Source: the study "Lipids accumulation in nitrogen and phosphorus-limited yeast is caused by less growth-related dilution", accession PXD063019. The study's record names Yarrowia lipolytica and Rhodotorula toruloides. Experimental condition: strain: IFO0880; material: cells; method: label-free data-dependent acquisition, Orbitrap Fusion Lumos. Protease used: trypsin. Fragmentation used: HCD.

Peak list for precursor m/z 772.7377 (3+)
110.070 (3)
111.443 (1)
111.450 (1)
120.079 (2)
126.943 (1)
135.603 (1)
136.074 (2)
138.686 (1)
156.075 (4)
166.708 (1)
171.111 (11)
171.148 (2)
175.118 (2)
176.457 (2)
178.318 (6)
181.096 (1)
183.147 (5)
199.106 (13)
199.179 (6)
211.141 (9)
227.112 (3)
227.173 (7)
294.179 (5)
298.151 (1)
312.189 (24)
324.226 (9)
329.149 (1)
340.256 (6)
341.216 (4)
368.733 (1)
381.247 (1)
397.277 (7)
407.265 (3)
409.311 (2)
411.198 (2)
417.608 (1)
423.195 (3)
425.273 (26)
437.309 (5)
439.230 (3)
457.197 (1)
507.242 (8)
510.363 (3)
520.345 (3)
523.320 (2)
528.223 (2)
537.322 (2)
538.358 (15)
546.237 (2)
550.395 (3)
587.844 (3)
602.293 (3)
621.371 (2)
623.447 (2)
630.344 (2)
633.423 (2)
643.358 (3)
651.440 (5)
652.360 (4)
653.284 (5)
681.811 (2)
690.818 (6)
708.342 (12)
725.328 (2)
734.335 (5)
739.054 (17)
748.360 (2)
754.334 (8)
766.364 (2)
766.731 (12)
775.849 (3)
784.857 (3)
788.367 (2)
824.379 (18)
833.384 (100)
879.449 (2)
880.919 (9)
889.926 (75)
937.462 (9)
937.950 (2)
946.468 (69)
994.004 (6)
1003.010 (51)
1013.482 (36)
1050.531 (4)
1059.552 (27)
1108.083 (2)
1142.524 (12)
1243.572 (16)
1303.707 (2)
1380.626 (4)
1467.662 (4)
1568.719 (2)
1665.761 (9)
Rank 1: TPLLILPTSHTEPQWYYTR - 99%
Mods: none
Calculated monoisotopic mass: 2315.1950 Da
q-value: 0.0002
Measured neutral mass: 2315.191 Da
Matched peaks: y(1) 175.12; y(3) 439.23; y(4) 602.29; y(5) 788.37; y(7) 1013.48; y(7)²⁺ 507.24; y(8) 1142.52; y(9) 1243.57; y(10) 1380.63; y(10)²⁺ 690.82; y(11) 1467.66; y(11)²⁺ 734.34; y(12) 1568.72; y(12)²⁺ 784.86; y(13) 1665.76; y(13)²⁺ 833.38; y(14)²⁺ 889.93; y(15)²⁺ 946.47; y(16)²⁺ 1003.01; y(17)²⁺ 1059.55; y(18)²⁺ 1108.08; y(18)³⁺ 739.05; b(2) 199.11; b(3) 312.19; b(4) 425.27; b(5) 538.36; b(6) 651.44; b(10)²⁺ 537.32; b(11)²⁺ 587.84; b(12)²⁺ 652.36; y(10)-H2O²⁺ 681.81; y(11)-H2O²⁺ 725.33; y(12)-H2O²⁺ 775.85; y(13)-H2O²⁺ 824.38; y(14)-H2O²⁺ 880.92; y(15)-H2O²⁺ 937.46; y(15)-NH3²⁺ 937.95; y(16)-H2O²⁺ 994.00; b(2)-H2O 181.10; b(3)-H2O 294.18; b(4)-H2O 407.27; b(5)-H2O 520.35; b(12)-H2O²⁺ 643.36; a(2) 171.11; a(4) 397.28; a(5) 510.36; a(6) 623.45; precursor-H2O³⁺ 766.73; internal PL-CO 183.15; internal LL-CO 199.18; internal PL 211.14; internal LL 227.17; internal PLL 324.23; internal LLI 340.26; internal PTSH 423.20; internal PLLI 437.31; internal PLLIL 550.40; internal PTSHTE 653.28; imm H 110.07; imm Y 136.07